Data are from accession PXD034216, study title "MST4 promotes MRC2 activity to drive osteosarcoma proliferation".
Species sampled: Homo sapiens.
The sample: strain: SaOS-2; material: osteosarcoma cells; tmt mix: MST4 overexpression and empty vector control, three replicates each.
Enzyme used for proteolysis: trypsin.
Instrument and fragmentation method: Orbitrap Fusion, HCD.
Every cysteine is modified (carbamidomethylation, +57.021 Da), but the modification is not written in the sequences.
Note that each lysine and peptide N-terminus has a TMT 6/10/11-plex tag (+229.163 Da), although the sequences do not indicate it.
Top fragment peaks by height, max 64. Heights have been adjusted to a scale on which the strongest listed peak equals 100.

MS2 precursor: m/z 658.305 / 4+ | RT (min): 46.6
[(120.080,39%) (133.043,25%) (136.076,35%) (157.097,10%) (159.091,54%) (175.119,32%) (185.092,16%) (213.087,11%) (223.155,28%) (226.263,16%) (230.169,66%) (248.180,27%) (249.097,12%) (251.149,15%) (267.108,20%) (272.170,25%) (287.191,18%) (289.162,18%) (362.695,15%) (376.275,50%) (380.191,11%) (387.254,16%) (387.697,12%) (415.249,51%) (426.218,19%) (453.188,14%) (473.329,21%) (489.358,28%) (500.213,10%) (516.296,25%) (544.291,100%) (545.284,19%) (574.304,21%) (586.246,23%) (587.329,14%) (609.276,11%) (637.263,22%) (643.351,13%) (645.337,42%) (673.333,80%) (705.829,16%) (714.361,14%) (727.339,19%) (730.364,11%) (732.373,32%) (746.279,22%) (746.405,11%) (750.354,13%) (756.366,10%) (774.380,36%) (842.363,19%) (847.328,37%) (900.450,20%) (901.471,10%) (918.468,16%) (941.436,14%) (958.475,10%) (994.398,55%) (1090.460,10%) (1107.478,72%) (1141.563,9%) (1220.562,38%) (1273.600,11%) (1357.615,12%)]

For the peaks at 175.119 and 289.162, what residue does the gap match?
The residue matching the gap of 114.043 is asparagine (N), residue mass 114.043.

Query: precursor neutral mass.
First m/z − 1.00728, then × 4: 2629.191 Da.

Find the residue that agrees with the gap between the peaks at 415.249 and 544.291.
Observed difference: 129.042. Matching residue: glutamate (E). Residue mass: 129.043.

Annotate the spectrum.
y1 +R at 175.119 | y2 +N at 289.162 | y3 +H at 426.218 | y4 +C at 586.246 | y5 +C at 746.279 | y6 +T at 847.328 | y7 +F at 994.398 | y8 +L at 1107.478 | y9 +I at 1220.562 | y10 +H at 1357.615 | b1 +G at 287.191 | b2 +Q at 415.249 | b3 +E at 544.291 | b4 +E at 673.333 | b5 +T at 774.380 | b10²⁺ at 705.829 | y8-NH3 at 1090.460 | b5-H2O at 756.366 | b7-NH3 at 941.436 | a2 at 387.254 | a3 at 516.296 | a4 at 645.337 | PS-CO internal at 157.097 | PS internal at 185.092 | HI-CO internal at 223.155 | EH-H2O internal at 249.097 | HI internal at 251.149 | EH internal at 267.108 | EHI internal at 380.191 | WEH internal at 453.188 | PSWE internal at 500.213 | PSWEHI internal at 750.354 | immonium F at 120.080 | immonium C(cam) at 133.043 | immonium W at 159.091 | intact tag at 230.169

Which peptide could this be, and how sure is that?
GQEETPSWEHILFTCCHNR
How sure: secure

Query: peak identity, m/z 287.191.
The ion b1 gives the peak at m/z 287.191; it corresponds to the first residue (G), charge 1+.

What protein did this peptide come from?
5'(3')-deoxyribonucleotidase, cytosolic type (NT5C, Q8TCD5), residues 151 to 169.